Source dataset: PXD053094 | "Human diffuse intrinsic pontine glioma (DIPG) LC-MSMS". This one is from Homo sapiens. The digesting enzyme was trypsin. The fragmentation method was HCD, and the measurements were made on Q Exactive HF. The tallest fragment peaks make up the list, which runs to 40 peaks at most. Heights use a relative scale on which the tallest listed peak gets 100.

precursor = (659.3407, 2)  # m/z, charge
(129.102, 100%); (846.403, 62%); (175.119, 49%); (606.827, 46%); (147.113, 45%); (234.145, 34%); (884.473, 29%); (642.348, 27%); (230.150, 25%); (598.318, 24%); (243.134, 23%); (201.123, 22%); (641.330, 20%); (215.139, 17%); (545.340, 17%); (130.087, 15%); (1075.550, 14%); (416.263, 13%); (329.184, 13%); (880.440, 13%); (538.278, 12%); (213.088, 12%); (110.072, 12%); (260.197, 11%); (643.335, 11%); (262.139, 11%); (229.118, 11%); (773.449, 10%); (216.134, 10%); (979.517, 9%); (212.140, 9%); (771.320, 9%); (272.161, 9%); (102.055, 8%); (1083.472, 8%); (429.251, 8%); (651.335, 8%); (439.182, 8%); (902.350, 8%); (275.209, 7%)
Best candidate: IETKPC(+71.04)GEELK, 35%
Neutral mass: 1316.667 Da
What each peak is: 147.11 [y1+] | 260.20 [y2+] | 846.40 [y7+] | 1075.55 [y9+] | 538.28 [y9++] | 243.13 [b2+] | 129.10 [y1-H2O+] | 130.09 [y1-NH3+] | 215.14 [a2+] | 102.06 [immonium E]